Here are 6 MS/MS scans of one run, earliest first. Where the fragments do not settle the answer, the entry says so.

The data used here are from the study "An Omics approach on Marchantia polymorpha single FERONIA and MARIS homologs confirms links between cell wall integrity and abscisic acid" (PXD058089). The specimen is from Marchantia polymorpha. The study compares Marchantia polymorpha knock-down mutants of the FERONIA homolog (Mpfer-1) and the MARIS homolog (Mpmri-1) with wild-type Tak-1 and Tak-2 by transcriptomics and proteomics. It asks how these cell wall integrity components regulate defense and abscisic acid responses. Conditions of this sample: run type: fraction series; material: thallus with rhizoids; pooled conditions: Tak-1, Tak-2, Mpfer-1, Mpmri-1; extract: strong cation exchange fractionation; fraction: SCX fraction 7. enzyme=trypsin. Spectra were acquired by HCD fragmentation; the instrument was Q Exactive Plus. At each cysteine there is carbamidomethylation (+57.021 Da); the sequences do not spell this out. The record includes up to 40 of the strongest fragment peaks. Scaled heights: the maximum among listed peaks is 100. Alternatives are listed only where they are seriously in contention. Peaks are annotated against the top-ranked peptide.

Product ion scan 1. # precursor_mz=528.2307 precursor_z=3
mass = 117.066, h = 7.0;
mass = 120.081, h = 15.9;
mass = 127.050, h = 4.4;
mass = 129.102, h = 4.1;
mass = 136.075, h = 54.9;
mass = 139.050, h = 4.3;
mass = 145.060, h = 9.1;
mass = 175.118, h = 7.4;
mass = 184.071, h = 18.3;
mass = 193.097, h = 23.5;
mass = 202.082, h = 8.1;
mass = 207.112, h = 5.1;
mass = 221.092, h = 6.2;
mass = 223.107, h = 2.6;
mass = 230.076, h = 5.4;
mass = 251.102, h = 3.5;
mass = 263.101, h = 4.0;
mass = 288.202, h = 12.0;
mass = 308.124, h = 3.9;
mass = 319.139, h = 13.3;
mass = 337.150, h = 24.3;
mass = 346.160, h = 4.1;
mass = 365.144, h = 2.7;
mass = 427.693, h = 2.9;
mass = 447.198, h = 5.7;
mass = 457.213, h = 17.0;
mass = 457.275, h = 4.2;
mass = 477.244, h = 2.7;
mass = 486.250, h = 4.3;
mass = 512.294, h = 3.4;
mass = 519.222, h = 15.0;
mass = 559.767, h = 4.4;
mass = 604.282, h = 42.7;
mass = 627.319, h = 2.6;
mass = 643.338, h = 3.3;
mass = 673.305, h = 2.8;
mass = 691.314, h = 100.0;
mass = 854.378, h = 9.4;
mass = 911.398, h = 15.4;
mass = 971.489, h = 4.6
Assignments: -
Sequence: not identified

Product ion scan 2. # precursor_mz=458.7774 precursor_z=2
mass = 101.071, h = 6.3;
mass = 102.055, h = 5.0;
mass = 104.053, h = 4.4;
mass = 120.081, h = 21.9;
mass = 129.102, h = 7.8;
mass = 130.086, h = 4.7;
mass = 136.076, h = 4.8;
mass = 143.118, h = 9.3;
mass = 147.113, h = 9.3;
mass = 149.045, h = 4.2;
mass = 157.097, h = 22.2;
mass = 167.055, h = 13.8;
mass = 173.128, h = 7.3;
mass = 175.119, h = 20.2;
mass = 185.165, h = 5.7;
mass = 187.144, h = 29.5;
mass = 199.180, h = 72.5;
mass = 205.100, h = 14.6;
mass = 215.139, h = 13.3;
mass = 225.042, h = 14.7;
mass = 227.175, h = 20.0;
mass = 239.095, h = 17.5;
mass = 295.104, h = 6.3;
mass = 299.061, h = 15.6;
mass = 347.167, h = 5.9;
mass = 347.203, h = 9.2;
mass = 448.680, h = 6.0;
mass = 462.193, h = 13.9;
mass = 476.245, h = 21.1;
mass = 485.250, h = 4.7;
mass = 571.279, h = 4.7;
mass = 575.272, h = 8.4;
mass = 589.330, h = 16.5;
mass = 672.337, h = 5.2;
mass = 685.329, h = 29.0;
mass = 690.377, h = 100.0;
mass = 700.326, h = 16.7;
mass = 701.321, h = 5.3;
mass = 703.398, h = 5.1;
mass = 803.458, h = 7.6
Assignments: y1 +R at 175.119 | y3 +AT at 347.203 | y4 +E at 476.245 | y5 +L at 589.330 | y6 +T at 690.377 | y7 +I at 803.458 | b2 +LI at 227.175 | a2 at 199.180 | int IT-CO at 187.144 | int IT at 215.139 | imm(E) at 102.055
Sequence: LITLEATR
Confidence: 98%
Precursor error: +1.4 ppm; Backbone bonds with an ion: 6 of 7

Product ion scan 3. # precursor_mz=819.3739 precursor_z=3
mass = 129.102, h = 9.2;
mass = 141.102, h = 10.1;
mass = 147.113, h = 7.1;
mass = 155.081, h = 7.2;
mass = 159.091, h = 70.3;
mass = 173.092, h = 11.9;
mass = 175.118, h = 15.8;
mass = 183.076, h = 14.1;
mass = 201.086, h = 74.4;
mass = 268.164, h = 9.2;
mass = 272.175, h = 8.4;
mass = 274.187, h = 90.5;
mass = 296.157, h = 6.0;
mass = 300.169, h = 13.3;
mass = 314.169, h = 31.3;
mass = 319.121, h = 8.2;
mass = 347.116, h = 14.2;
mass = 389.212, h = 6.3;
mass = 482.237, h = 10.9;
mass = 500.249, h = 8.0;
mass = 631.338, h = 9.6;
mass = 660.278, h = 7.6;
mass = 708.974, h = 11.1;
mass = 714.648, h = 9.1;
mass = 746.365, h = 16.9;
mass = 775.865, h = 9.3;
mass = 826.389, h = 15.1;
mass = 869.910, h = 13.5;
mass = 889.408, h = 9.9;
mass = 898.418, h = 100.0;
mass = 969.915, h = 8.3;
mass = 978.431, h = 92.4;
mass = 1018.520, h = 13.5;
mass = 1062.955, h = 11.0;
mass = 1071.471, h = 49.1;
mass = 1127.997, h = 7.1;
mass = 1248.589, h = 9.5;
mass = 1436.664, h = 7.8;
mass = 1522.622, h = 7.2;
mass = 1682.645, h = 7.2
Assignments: -
Sequence: no confident match

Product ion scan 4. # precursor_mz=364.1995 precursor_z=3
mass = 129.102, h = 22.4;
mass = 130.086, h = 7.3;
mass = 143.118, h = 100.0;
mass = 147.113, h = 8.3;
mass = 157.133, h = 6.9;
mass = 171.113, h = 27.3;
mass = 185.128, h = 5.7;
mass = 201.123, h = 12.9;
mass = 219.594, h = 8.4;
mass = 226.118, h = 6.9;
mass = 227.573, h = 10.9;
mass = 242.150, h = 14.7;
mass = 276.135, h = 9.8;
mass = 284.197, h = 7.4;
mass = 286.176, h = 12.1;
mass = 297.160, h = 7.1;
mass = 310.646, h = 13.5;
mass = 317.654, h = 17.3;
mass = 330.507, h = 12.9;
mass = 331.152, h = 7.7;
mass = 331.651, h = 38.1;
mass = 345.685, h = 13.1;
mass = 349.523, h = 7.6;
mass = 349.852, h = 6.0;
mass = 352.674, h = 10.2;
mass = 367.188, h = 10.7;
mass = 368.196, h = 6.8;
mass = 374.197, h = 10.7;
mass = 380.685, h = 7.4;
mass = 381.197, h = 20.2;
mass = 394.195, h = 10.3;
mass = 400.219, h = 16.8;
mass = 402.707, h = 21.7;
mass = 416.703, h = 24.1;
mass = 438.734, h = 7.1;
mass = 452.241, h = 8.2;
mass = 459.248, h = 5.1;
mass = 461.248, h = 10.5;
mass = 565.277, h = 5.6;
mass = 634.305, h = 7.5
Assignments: -
Sequence: no confident match

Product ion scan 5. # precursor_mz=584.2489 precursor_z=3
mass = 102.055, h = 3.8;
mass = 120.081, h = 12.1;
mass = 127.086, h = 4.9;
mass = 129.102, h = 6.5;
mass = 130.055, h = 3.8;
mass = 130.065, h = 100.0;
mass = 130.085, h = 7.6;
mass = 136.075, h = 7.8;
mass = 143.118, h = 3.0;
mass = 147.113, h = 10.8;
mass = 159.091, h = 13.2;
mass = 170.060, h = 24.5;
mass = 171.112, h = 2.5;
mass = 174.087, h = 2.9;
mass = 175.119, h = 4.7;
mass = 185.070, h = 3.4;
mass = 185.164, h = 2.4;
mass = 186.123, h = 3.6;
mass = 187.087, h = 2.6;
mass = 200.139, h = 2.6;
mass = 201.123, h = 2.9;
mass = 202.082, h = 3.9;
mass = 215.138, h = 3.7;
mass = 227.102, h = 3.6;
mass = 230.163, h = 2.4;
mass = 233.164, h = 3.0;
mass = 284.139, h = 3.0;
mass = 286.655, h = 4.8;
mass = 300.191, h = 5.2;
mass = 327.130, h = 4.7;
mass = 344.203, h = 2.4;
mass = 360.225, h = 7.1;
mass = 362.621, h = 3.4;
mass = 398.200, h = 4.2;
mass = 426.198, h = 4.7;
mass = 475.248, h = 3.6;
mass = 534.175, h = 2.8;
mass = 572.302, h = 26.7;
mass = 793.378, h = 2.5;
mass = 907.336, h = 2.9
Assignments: -
Sequence: unidentified

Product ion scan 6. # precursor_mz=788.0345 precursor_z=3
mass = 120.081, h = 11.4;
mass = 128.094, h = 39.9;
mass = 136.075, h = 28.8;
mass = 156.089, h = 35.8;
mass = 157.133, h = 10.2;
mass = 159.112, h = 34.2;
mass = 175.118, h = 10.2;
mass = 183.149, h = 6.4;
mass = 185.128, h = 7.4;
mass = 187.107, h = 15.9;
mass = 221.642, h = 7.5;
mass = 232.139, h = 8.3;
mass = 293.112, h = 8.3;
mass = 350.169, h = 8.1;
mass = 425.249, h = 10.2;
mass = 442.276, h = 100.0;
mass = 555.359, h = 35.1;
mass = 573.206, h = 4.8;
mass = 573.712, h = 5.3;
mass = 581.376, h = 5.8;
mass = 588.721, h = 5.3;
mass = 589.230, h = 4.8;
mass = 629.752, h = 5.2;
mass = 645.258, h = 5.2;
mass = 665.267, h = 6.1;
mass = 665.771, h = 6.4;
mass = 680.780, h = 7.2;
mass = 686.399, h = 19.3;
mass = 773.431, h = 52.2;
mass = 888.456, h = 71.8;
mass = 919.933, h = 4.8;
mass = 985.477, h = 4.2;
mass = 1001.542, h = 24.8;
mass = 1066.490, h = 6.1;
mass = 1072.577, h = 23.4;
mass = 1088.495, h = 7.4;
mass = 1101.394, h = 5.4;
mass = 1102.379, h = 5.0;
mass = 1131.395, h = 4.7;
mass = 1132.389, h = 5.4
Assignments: -
Sequence: unknown